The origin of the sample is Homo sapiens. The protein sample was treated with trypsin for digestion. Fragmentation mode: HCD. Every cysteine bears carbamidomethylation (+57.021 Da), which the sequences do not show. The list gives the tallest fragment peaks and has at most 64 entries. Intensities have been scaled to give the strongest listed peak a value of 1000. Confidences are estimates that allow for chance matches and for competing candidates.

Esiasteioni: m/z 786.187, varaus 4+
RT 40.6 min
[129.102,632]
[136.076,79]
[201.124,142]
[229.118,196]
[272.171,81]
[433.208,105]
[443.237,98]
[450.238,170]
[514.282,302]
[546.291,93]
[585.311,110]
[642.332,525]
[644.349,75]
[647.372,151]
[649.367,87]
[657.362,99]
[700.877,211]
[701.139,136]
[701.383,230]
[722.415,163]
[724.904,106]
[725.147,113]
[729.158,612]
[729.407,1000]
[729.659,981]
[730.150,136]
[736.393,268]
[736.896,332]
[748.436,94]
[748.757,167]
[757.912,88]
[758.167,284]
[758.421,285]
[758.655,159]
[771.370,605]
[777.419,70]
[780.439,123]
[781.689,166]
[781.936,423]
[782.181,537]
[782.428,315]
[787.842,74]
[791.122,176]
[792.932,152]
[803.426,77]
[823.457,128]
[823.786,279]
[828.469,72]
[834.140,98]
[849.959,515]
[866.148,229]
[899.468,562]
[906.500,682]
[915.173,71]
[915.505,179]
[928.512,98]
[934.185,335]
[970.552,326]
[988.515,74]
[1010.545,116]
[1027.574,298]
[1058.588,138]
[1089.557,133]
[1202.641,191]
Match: LDLGFKEGQTIKLNIANMKKKEGAAGNPR
Match confidence: near certain, 99%
Mods: none
Share of listed intensity explained: 87%
Cleavages seen: 24 of 28
From protein: Adaptin ear-binding coat-associated protein 2 (NECAP2, Q9NVZ3)
Taxon: Homo sapiens
Stretches of unproven order: G8-Q9, M18-K19, G26-N27, P28-R29
Annotation: a2 = 201.124 | b2 = 229.118 | y2 = 272.171 | int(DLGF) = 433.208 | y4 = 443.237 | y9++ = 450.238 | y5 = 514.282 | b5 = 546.291 | y6 = 585.311 | y7 = 642.332 | y18+++ = 647.372 | b6-NH3 = 657.362 | y13++ = 700.877 | y13++ isotope = 701.383 | b13++ = 722.415 | y27++++ = 729.158 | y27++++ isotope = 729.407 | y27++++ 2nd isotope = 729.659 | y14++ = 736.393 | y14++ isotope = 736.896 | b20+++ = 748.436 | y28++++ = 757.912 | y28++++ isotope = 758.167 | y28++++ 2nd isotope = 758.421 | y8 = 771.370 | y22+++ = 780.439 | parent-H2O++++ = 781.689 | parent-NH3++++ = 781.936 | parent-NH3++++ isotope = 782.181 | parent-NH3++++ 2nd isotope = 782.428 | b21+++ = 791.122 | y15++ = 792.932 | b7 = 803.426 | y23+++ = 823.457 | y23+++ isotope = 823.786 | b22+++ = 834.140 | y16++ = 849.959 | y24+++ = 866.148 | y9 = 899.468 | y17++ = 906.500 | y25+++ = 915.173 | y25+++ isotope = 915.505 | b17++ = 928.512 | y26+++ = 934.185 | y18++ = 970.552 | b9 = 988.515 | y10-NH3 = 1010.545 | y10 = 1027.574 | b10 = 1089.557 | b11 = 1202.641